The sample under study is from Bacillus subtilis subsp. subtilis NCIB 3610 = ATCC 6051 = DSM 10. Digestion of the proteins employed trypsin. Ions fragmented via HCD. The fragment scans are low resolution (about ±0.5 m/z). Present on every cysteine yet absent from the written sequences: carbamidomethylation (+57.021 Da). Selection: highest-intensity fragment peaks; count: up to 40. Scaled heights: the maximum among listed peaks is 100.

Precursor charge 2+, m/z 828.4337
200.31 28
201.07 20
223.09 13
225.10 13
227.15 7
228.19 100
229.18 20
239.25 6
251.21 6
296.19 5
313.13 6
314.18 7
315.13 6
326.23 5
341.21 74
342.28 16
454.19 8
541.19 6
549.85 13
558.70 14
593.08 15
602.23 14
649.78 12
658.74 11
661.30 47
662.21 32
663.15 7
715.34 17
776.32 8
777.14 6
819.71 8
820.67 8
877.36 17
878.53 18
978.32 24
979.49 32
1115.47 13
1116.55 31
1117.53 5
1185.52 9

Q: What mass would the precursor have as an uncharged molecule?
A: Applying (m/z − 1.00728) × 2 yields 1654.853 Da.

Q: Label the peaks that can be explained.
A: y6 (661.30); y7 (776.32); y8 (877.36); y9 (978.32); y10 (1115.47); y10^2 (558.70); y11^2 (602.23); y12^2 (658.74); y13^2 (715.34); b2 (228.19); b3 (341.21); b4 (454.19); b5 (541.19); y11-NH3 (1185.52); a3 (313.13)

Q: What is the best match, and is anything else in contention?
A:
  NIIISHTTDGANMLR - 0.99

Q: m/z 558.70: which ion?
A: The identity of the m/z 558.70 peak is y10^2: the last 10 residues (HTTDGANMLR), charge 2+.

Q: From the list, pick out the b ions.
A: b2, b3, b4 and b5.

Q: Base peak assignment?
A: You are looking at b2 at m/z 228.19, which corresponds to the first 2 residues (NI), charge 1+.

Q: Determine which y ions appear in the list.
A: y6, y7, y8, y9, y10, y11, y12 and y13.